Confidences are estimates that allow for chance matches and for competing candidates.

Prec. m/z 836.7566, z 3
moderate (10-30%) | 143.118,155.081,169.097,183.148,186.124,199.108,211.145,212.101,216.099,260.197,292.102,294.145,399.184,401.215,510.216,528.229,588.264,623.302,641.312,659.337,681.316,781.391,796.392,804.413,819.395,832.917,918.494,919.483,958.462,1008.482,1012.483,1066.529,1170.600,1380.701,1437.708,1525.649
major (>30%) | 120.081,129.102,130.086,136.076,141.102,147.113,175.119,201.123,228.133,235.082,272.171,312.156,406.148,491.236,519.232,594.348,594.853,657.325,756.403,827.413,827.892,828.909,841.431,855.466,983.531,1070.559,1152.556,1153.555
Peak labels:
175.119	y1 +R
272.171	y2 +P
401.215	y3 +E
657.325	y5 +QQ
756.403	y6 +V
855.466	y7 +V
983.531	y8 +Q
1070.559	y9 +S
841.431	y15++
659.337	b6
827.413	b8 +PA
832.917	y15-NH3++
312.156	b3-H2O
528.229	b5-H2O
641.312	b6-H2O
Sequence: ESIDTLPAPATENVSQVVQQEPR (90%)
Modifications: none | Elemental formula: C106H174N30O40 | Monoisotopic mass: 2507.2504 Da | Cleavages seen: 10 of 22 | Taxon: Arabidopsis thaliana | Neutral mass: 2507.248 Da | Residues whose order the peaks leave open: E1-L6, P7-A8, P9-V14

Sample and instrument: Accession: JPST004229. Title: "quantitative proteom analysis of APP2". The sample is from Arabidopsis thaliana. The proteins had been digested by trypsin. Which instrument and fragmentation? Orbitrap Exploris 480 and HCD.